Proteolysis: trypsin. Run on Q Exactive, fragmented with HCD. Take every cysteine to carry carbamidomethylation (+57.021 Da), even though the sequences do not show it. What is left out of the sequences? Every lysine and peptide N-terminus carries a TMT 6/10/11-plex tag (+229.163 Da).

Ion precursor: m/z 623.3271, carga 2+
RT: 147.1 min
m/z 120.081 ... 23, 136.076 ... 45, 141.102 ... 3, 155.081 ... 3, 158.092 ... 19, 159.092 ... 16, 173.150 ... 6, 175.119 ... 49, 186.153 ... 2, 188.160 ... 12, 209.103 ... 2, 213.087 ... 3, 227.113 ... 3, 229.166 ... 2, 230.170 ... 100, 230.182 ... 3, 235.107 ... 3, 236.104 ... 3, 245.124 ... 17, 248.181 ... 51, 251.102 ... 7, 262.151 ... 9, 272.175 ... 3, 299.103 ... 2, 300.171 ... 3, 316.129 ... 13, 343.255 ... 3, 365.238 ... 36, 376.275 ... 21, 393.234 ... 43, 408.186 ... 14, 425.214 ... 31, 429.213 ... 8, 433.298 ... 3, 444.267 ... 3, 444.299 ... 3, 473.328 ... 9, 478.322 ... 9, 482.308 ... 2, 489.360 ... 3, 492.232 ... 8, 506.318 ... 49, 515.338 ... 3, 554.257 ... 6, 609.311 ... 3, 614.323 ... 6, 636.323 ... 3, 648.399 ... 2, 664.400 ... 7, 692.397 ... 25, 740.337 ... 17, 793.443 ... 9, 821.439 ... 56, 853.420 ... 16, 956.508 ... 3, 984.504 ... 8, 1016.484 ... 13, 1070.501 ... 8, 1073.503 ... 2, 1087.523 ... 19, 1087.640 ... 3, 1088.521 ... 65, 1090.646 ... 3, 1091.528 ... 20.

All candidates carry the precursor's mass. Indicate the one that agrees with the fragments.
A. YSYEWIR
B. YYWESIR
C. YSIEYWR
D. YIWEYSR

(D)

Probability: 0.99
Marked peaks:
  175.119 y1
  262.151 y2
  425.214 y3
  554.257 y4
  740.337 y5
  853.420 y6
  393.234 b1
  506.318 b2
  692.397 b3
  821.439 b4
  984.504 b5
  158.092 y1-17
  245.124 y2-17
  408.186 y3-17
  365.238 a1
  478.322 a2
  664.400 a3
  793.443 a4
  956.508 a5
  614.323 p-18(2+)
  251.102 internal YS
  272.175 internal IW-28
  300.171 internal IW
  316.129 internal WE
  429.213 internal IWE
  136.076 imm Y
  159.092 imm W
  230.170 intact tag